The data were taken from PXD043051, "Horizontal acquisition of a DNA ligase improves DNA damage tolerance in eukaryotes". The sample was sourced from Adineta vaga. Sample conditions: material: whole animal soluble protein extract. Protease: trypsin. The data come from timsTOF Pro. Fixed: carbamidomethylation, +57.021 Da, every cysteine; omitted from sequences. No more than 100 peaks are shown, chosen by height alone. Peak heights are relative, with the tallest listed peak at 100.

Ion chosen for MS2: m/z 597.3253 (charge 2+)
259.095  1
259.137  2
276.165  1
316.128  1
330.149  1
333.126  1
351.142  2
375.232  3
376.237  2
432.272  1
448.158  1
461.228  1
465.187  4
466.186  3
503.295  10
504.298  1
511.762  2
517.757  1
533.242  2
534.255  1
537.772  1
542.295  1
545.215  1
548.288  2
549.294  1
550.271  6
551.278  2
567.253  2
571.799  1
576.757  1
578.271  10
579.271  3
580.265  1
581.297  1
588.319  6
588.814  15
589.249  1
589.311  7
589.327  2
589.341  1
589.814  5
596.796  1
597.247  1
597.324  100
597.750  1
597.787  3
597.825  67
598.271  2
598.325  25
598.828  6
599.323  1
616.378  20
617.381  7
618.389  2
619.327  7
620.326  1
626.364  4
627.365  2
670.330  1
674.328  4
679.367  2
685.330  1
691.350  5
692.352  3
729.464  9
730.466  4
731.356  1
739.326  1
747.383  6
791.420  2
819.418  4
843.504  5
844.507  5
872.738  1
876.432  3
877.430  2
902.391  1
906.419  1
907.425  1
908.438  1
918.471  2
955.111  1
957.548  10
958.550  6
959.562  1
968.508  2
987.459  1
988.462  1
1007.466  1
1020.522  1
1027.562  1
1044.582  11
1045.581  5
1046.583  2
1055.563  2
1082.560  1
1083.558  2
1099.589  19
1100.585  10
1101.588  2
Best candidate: (+27.99)-HANNILQVTR (prob. 85%); alternatively something else (prob. 15%)
Modifications: formylation on the N-terminus
Monoisotopic mass: 1192.6313 Da
Peaks accounted for: precursor²⁺ at 597.324, precursor²⁺ isotope at 597.825, precursor²⁺ 2nd isotope at 598.325, y5 at 616.378, precursor-NH3²⁺ at 588.814, b5 at 578.271, y8 at 957.548, y4 at 503.295, y6 at 729.464, y5 isotope at 617.381, precursor-NH3²⁺ isotope at 589.311, a5 at 550.271, precursor²⁺ 3rd isotope at 598.828, precursor-H2O²⁺ at 588.319, y8 isotope at 958.550, y7 at 843.504, y7 isotope at 844.507, b6 at 691.350, precursor-NH3²⁺ 2nd isotope at 589.814, y6 isotope at 730.466, b4 at 465.187, b7 at 819.418, b6-NH3 at 674.328, b6 isotope at 692.352, y3 at 375.232, b5 isotope at 579.271, b8 at 918.471, y5 2nd isotope at 618.389, b3 at 351.142, a7 at 791.420, y2-NH3 at 259.137, a5 isotope at 551.278, y3 isotope at 376.237, b4-NH3 at 448.158, y8 2nd isotope at 959.562, y4 isotope at 504.298, y2 at 276.165, b3-H2O at 333.126